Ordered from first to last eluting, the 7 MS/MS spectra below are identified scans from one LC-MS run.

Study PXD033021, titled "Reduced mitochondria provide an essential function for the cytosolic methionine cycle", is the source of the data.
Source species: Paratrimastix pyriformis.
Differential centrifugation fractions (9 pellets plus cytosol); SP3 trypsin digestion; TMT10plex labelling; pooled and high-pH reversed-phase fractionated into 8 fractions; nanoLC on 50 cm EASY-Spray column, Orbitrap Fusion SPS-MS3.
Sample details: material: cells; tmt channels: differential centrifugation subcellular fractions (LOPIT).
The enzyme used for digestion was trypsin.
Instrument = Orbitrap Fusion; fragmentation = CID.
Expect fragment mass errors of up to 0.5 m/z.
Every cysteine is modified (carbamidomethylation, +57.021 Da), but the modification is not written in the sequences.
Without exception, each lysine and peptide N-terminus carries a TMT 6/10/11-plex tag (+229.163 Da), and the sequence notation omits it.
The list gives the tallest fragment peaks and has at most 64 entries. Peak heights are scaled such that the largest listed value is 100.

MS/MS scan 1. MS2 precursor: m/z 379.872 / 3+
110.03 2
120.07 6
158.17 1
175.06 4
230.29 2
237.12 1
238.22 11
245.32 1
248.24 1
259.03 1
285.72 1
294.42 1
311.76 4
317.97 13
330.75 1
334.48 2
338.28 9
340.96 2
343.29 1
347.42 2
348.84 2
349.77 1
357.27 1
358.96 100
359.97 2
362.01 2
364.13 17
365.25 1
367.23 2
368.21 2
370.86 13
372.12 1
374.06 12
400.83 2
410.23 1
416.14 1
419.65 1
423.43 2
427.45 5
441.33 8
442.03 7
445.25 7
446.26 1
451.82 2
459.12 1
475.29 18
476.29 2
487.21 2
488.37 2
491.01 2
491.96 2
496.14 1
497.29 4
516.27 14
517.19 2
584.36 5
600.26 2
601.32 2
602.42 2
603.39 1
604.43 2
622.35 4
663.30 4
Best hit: SQAFHYR (very strong, 98%)
Mods: only the fixed ones
Share of listed intensity explained: 31%
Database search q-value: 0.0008
Observed mass: 1136.594 Da
Fragment assignments: 120.07 Imm-F; 175.06 y1; 238.22 y3^2; 311.76 y4^2; 338.28 y2; 347.42 y5^2; 374.06 prec-H2O^3; 400.83 b5^2; 445.25 b2; 446.26 b2+i; 475.29 y3; 476.29 y3+i; 516.27 b3; 517.19 b3+i; 622.35 y4; 663.30 b4

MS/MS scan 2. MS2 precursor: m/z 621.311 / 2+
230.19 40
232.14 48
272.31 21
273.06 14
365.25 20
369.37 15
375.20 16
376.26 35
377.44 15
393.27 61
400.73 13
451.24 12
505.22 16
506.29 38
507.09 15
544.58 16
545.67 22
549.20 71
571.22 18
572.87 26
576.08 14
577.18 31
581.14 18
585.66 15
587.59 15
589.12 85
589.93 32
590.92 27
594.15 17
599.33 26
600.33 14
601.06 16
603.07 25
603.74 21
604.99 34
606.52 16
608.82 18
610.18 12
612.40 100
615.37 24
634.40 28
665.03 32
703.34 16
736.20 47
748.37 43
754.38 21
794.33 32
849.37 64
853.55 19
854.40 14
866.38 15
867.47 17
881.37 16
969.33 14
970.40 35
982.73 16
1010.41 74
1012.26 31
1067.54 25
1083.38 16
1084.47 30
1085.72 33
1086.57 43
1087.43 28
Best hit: YIAGCSEGR (very strong, 99%)
Mods: only the fixed ones
Share of listed intensity explained: 39%
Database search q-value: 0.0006
Observed mass: 1240.607 Da
Fragment assignments: 232.14 y2; 365.25 a1; 393.27 b1; 506.29 b2; 507.09 b2+i; 549.20 a3; 577.18 b3; 612.40 prec-H2O^2; 634.40 b4; 665.03 y6; 736.20 y7; 794.33 b5; 849.37 y8; 881.37 b6; 1010.41 b7; 1067.54 b8

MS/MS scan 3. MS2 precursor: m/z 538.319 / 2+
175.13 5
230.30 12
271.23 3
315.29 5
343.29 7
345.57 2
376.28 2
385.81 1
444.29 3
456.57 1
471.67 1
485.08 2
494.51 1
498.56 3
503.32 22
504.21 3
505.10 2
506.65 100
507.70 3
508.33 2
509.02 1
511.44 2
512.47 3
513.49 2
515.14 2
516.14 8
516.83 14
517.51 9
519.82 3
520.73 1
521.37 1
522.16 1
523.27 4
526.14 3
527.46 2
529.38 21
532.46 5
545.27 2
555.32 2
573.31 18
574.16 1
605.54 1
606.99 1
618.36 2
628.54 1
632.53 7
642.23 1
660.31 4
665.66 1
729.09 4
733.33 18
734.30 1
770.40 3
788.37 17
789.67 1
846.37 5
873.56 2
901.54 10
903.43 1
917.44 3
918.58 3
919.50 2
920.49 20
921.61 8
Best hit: ITESQLR (very strong, 99%)
Mods: only the fixed ones
Share of listed intensity explained: 36%
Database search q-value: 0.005
Observed mass: 1074.623 Da
Fragment assignments: 175.13 y1; 271.23 y2-NH3; 315.29 a1; 343.29 b1; 444.29 b2; 503.32 y4; 504.21 y4+i; 529.38 prec-H2O^2; 573.31 b3; 574.16 b3+i; 660.31 b4; 733.33 y6; 734.30 y6+i; 770.40 b5-H2O; 788.37 b5; 901.54 b6

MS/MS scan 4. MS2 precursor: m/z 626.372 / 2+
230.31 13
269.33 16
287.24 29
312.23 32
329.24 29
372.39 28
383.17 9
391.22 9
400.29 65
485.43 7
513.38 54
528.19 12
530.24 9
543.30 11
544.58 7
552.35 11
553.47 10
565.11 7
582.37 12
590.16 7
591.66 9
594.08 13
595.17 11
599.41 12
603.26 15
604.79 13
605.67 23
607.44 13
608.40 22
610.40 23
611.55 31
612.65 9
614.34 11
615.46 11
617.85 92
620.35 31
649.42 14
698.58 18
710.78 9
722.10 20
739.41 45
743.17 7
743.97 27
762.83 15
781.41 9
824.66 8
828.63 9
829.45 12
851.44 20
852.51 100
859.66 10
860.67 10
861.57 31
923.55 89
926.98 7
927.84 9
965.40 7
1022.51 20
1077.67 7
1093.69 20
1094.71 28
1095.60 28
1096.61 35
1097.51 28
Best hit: GLLNPGAAPGR (very strong, 99%)
Mods: only the fixed ones
Share of listed intensity explained: 47%
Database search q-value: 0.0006
Observed mass: 1250.729 Da
Fragment assignments: 287.24 b1; 312.23 y3-NH3; 329.24 y3; 372.39 a2; 400.29 y4 or b2; 485.43 a3; 513.38 b3; 528.19 y6; 599.41 a4; 610.40 b4-NH3; 617.85 prec-H2O^2; 739.41 y8; 781.41 b6; 824.66 a7; 852.51 y9; 923.55 b8; 1077.67 b10

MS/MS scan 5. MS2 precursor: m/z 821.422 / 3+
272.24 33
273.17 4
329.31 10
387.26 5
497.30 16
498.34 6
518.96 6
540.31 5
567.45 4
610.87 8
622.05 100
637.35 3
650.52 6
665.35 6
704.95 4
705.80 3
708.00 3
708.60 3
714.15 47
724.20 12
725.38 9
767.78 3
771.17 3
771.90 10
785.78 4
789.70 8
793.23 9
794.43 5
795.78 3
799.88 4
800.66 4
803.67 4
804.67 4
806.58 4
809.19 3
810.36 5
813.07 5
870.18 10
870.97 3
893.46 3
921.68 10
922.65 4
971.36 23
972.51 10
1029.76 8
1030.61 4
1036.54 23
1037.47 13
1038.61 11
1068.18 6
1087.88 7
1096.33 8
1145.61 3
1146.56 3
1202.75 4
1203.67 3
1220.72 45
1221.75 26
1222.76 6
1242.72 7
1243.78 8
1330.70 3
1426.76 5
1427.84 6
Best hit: VPAPAQQDPSPPPGGLSSYDPR (very strong, 99%)
Mods: only the fixed ones
Share of listed intensity explained: 63%
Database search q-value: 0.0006
Observed mass: 2461.244 Da
Fragment assignments: 272.24 y2; 329.31 b1; 387.26 y3; 497.30 b3; 498.34 b3+i; 610.87 b10^2; 622.05 y12^2; 637.35 y5; 708.00 b12^2; 714.15 y14^2; 724.20 y6; 870.18 b16^2; 921.68 b7; 922.65 b7+i; 1036.54 b8; 1037.47 b8+i; 1096.33 b20^2; 1145.61 y11; 1202.75 b10-H2O; 1220.72 b10; 1221.75 b10+i; 1242.72 y12; 1426.76 y14

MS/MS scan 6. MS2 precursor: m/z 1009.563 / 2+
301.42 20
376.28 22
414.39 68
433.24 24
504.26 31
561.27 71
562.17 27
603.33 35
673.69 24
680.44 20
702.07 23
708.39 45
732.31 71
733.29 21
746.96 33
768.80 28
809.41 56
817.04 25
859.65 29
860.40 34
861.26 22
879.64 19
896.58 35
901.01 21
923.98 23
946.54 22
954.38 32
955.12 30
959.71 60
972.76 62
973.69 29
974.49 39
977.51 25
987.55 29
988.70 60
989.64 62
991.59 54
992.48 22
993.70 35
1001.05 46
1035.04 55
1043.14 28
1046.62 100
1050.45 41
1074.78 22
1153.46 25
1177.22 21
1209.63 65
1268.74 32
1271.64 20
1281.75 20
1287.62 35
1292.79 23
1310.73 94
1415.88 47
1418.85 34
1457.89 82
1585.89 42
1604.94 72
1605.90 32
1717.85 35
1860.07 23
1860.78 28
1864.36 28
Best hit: ALFFTYWQEVAGK (very strong, 99%)
Mods: only the fixed ones
Share of listed intensity explained: 54%
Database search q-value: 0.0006
Observed mass: 2017.111 Da
Fragment assignments: 301.42 b1; 376.28 y1; 414.39 b2; 433.24 y2; 504.26 y3; 561.27 b3; 562.17 b3+i; 603.33 y4; 680.44 a4; 708.39 b4; 732.31 y5; 733.29 y5+i; 809.41 b5; 859.65 y12^2; 860.40 y6; 861.26 y6+i; 972.76 b6; 973.69 b6+i; 1046.62 y7; 1209.63 y8; 1268.74 b8-H2O; 1292.79 y9-H2O; 1310.73 y9; 1415.88 b9; 1457.89 y10; 1585.89 b11; 1604.94 y11; 1605.90 y11+i; 1717.85 y12

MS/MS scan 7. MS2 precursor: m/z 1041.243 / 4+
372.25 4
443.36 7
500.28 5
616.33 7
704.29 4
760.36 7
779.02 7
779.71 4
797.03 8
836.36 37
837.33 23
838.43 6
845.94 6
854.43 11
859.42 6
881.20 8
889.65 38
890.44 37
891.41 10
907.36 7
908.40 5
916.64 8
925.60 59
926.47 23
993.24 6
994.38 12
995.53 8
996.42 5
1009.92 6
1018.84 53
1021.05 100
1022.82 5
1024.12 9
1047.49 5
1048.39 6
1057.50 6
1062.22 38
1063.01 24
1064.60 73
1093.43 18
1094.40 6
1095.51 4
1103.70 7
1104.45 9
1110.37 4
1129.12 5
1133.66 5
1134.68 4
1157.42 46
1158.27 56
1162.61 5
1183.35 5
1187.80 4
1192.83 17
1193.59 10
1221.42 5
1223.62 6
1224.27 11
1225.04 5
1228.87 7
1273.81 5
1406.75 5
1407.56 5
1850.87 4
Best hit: AAAGPYESADDEDADAAWSPLLDPAQLVVSAGYYDYR (strong, 90%)
Mods: only the fixed ones
Share of listed intensity explained: 52%
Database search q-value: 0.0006
Observed mass: 4160.943 Da
Fragment assignments: 372.25 b2; 443.36 b3; 500.28 b4; 616.33 y4; 760.36 b6; 797.03 b14^2; 836.36 y6; 837.33 y6+i; 854.43 b15^2; 889.65 b7; 907.36 y7; 908.40 y7+i; 925.60 b17^2; 994.38 y8; 995.53 y8+i; 1018.84 b18^2; 1047.49 b9; 1062.22 b19^2; 1093.43 y9; 1094.40 y9+i; 1157.42 y20^2; 1158.27 b21-H2O^2; 1162.61 b10; 1192.83 y21^2; 1223.62 b22^2; 1406.75 b12; 1407.56 b12+i